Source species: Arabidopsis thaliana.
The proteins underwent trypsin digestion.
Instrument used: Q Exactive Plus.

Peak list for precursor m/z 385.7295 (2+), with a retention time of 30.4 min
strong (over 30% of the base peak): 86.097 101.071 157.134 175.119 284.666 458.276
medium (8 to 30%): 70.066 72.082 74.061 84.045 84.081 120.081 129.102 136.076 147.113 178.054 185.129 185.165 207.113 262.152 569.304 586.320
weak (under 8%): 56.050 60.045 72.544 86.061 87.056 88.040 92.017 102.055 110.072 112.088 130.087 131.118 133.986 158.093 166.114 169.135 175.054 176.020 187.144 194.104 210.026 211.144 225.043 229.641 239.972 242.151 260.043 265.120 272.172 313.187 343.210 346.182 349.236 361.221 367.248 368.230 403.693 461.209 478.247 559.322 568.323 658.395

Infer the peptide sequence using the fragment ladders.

For the precursor at m/z 385.7295 in charge state 2+, the neutral mass is 769.444 Da.

The y series is read from the C-terminus and starts from water plus a proton (19.018):
y1 175.119: +156.101 = R
y2 262.152: +87.033 = S
y3 361.221: +99.069 = V
y4 458.276: +97.055 = P
The whole peptide (MH+) lies 312.18 above the last y ion, matching an unassigned stretch

b ions in order from the N-terminus, measured from a proton (1.007):
b2 185.129: +184.122 = a gap that fits A + L/I (order open)
b3 313.187: +128.058 = Q

Partial sequence: <184.122>QPVSR.

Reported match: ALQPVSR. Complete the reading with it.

AL weighs 184.121, for the gap of 184.122.
Calculated mass 769.445 Da; observed 769.444 Da.

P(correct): 90%
Marked peaks:
* 175.119 = y1
* 262.152 = y2
* 361.221 = y3
* 458.276 = y4
* 229.641 = y4^2
* 185.129 = b2
* 313.187 = b3
* 158.093 = y1-NH3
* 343.210 = y3-H2O
* 568.323 = y5-H2O
* 569.304 = y5-NH3
* 284.666 = y5-H2O^2
* 157.134 = a2
* 242.151 = internal-LQ
* 60.045 = imm(S)
* 70.066 = imm(P)
* 72.082 = imm(V)
* 84.045 = imm(Q-NH3)
* 86.097 = imm(L/I)
* 101.071 = imm(Q)
* 112.088 = imm(R-NH3)